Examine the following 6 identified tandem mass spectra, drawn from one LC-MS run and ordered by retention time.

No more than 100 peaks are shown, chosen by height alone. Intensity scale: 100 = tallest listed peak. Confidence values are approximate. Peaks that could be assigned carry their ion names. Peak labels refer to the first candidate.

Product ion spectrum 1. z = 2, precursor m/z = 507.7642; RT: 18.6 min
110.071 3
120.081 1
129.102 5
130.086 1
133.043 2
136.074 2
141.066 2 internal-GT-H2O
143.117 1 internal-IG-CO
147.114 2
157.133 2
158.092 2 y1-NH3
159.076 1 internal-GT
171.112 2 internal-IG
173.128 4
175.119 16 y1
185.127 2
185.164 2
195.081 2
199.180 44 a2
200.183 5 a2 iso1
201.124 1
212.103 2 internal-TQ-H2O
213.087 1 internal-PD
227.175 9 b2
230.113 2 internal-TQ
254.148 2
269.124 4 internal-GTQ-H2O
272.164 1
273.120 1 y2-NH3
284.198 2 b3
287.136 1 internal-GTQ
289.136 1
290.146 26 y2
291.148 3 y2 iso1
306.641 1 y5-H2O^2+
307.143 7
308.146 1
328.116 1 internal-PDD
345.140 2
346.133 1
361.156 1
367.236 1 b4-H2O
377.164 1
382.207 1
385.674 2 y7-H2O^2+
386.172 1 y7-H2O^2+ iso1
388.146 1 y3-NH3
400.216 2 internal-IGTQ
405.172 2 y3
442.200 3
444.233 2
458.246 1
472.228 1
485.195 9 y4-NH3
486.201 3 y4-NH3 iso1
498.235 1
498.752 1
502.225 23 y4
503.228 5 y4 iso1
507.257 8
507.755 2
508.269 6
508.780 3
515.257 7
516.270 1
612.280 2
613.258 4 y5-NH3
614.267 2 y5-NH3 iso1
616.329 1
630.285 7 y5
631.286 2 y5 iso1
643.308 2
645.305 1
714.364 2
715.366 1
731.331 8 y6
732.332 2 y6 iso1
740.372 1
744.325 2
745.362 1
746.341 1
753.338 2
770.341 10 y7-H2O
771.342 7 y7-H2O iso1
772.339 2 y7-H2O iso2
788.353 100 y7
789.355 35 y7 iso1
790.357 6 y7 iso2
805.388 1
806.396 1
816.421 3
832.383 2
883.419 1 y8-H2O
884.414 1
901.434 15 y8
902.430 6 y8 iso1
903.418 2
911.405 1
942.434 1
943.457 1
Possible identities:
* IIGTQPDDR, high

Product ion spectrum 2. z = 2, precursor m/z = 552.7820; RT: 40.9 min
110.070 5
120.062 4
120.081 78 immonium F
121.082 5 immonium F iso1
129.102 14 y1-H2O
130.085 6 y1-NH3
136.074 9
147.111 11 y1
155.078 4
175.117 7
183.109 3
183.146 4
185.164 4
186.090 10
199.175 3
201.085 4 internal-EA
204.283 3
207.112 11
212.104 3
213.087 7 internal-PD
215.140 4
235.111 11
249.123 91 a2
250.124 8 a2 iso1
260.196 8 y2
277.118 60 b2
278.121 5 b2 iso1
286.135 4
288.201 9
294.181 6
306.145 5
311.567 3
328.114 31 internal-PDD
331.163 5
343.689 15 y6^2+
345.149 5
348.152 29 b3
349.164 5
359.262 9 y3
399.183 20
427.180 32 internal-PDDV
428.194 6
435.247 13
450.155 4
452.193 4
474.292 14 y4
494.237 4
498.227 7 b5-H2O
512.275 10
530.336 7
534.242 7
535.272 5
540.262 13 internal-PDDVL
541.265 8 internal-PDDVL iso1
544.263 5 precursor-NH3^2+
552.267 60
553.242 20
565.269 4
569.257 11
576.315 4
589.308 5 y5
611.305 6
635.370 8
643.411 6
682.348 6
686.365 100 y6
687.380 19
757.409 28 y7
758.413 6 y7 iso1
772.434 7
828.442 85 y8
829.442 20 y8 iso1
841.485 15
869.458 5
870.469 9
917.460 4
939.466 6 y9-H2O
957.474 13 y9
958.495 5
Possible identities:
* FEAAPDDVLK, high

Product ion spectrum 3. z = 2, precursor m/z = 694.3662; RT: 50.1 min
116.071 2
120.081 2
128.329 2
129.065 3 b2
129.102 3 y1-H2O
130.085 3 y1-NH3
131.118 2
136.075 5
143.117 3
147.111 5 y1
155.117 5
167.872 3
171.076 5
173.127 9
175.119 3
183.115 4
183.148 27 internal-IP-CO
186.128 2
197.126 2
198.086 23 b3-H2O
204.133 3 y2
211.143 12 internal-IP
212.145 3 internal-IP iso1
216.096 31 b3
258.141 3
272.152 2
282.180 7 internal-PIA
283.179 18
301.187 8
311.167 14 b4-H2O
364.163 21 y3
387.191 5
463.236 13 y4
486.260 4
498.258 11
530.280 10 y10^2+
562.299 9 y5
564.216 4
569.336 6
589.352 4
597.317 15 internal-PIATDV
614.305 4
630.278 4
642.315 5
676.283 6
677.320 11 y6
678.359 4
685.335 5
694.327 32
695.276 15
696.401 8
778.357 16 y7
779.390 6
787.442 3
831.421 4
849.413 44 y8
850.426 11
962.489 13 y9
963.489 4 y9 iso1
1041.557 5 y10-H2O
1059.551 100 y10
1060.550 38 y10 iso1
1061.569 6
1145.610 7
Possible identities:
* GASIPIATDVVC[+57.0215]GK, high

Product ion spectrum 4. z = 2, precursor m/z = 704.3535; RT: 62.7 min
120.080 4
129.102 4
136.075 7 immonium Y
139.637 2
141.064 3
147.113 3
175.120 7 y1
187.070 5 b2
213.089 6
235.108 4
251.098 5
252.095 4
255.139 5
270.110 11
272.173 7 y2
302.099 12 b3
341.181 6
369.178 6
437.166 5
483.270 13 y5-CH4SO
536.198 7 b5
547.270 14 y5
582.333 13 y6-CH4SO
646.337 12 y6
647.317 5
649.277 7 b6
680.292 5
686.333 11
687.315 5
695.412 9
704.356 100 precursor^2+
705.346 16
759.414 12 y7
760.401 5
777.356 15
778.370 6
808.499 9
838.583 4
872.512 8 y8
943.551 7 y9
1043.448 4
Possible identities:
* DADYALLVGAM[+15.9949]PR, high

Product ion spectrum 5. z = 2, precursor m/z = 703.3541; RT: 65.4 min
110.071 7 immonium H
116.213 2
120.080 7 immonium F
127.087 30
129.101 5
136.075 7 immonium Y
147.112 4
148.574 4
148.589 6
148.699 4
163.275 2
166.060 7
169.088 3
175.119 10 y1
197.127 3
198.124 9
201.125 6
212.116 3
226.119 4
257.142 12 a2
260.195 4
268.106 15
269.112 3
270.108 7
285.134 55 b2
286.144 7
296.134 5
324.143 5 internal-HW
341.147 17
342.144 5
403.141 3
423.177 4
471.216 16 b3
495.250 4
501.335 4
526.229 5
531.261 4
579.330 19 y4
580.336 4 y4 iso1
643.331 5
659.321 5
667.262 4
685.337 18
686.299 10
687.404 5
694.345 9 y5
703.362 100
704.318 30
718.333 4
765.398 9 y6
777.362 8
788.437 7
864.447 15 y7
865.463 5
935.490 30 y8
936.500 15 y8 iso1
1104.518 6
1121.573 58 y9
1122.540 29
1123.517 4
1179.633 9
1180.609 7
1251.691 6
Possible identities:
* FHWAVADYLQR, high

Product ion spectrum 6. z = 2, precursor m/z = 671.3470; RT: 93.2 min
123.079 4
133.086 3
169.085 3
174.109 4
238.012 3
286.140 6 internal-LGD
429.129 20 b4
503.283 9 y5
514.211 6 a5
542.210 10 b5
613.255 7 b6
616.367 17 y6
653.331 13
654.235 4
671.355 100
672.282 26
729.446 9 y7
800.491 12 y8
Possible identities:
* [-17.0265]-QSDDLAILGDLAK, fairly high

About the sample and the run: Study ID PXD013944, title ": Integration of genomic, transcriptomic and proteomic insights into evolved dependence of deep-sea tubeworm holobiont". Metaproteomic profiling of the symbiont-bearing trophosome of a methane-seep tubeworm, integrated with symbiont genome and holobiont transcriptome data, to study host-symbiont interdependence. Trophosome tissue from three individuals served as replicates; there are no experimental treatment groups. Sample details: organism: Paraescarpia echinospica with endosymbiont; material: trophosome; setting: deep-sea cold seep. Cleavage enzyme: trypsin. Run on LTQ Orbitrap.